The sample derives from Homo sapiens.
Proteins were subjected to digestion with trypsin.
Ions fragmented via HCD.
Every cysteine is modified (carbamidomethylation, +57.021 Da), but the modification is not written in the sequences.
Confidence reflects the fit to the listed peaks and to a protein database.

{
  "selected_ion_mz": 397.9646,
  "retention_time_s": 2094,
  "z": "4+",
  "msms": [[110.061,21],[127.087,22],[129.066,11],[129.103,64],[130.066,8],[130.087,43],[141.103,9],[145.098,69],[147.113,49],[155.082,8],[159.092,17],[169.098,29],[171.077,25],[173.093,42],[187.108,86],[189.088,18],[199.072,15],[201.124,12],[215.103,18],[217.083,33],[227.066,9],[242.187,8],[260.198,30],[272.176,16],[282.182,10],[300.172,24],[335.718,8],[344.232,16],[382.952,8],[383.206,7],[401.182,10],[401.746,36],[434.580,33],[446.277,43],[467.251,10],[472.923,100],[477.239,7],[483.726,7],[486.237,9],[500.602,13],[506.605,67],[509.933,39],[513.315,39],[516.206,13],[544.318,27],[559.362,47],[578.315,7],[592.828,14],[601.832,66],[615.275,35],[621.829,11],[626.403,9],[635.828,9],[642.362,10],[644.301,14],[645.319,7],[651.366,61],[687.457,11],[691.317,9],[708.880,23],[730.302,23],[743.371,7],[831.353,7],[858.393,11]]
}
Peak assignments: 147.11 = y(1) +K | 260.20 = y(2) +L | 446.28 = y(3) +W | 559.36 = y(4) +L | 687.46 = y(5) +K | 344.23 = y(5)²⁺ | 401.75 = y(6)²⁺ +D | 544.32 = y(8)²⁺ +RE | 601.83 = y(9)²⁺ +D | 651.37 = y(10)²⁺ +V | 434.58 = y(10)³⁺ | 708.88 = y(11)²⁺ +D | 472.92 = y(11)³⁺ | 506.61 = y(12)³⁺ +T | 173.09 = b(2) +AT | 129.10 = y(1)-H2O | 130.09 = y(1)-NH3 | 242.19 = y(2)-H2O | 335.72 = y(5)-NH3²⁺ | 592.83 = y(9)-H2O²⁺ | 642.36 = y(10)-H2O²⁺ | 155.08 = b(2)-H2O | 145.10 = a(2) | 187.11 = int(DV-CO) | 189.09 = int(TD-CO) | 199.07 = int(TD-H2O) | 215.10 = int(DV) | 217.08 = int(TD) | 272.18 = int(LW-CO) | 300.17 = int(LW) | 401.18 = int(DRE) | 516.21 = int(DRED) | 159.09 = immonium W
Peptide call: ATDVDREDKLWLK, 0.99
PTMs: none | Calculated monoisotopic mass: 1587.8257 Da | Precursor error: +2.3 ppm | Explained intensity: 72% | Source protein: Ephrin type-A receptor 1 (EPHA1, P21709) | Taxon: Homo sapiens | Neutral mass: 1587.829 Da | Order not shown by the fragments: R6-E7